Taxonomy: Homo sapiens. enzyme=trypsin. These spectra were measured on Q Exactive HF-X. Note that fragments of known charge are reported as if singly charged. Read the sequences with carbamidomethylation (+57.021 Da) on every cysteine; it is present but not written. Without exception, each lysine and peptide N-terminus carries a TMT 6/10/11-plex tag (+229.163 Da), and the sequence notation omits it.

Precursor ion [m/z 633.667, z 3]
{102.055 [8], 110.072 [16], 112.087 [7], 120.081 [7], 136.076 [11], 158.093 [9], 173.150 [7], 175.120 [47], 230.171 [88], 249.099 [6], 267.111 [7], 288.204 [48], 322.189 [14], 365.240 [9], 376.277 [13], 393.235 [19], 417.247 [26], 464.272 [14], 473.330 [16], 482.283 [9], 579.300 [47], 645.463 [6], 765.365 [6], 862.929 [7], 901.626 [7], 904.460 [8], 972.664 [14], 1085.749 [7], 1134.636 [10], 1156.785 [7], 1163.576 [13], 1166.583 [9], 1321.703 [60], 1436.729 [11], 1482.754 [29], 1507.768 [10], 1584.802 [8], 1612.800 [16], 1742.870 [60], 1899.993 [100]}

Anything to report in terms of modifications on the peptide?
Affirmative: deamidation on N3.

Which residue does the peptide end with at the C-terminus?
R (arginine).

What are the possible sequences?
- YAN(deam)GETSKGDELR 0.99

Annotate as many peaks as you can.
102.055 Imm-E, 112.087 Imm-R-NH3, 136.076 Imm-Y, 158.093 y1-NH3, 175.120 y1, 230.171 intact tag, 288.204 y2, 365.240 a1, 393.235 b1, 417.247 y3, 464.272 b2, 579.300 b3, 765.365 b5, 1134.636 y8, 1482.754 b10

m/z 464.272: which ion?
m/z: 464.272 | Ion: b2 | Description: the first 2 residues (YA), charge 1+